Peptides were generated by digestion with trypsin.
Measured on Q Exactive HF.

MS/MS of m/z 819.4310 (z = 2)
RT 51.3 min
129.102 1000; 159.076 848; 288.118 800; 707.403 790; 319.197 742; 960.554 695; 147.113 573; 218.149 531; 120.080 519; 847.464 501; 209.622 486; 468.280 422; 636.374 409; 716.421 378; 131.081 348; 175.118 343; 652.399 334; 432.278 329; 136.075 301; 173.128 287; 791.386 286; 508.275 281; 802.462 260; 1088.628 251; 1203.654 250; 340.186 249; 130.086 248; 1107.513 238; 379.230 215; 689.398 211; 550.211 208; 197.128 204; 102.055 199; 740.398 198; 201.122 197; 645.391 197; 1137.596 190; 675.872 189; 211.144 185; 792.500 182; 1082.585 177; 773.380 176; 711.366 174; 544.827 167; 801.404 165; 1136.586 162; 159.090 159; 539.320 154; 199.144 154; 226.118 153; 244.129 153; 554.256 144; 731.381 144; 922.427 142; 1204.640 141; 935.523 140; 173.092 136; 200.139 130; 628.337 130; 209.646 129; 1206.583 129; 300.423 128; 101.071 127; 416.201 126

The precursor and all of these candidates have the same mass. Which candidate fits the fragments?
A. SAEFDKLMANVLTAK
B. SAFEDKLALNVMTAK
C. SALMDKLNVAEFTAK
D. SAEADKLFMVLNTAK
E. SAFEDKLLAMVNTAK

(A)

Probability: 99%
Annotation: y1-H2O 129.102, b2 159.076, b3 288.118, y3 319.197, y9 960.554, y1 147.113, y2 218.149, imm(F) 120.080, y8 847.464, y7 716.421, a2 131.081, y4 432.278, b7 791.386, y10 1088.628, y11 1203.654, y1-NH3 130.086, b10 1107.513, b5 550.211, imm(E) 102.055, y13(2+) 740.398, y2-NH3 201.122, y6 645.391, y12(2+) 675.872, b7-H2O 773.380, y10(2+) 544.827, DK internal 244.129, b10(2+) 554.256, y13-H2O(2+) 731.381, b8 922.427, TA internal 173.092, y2-H2O 200.139, b11 1206.583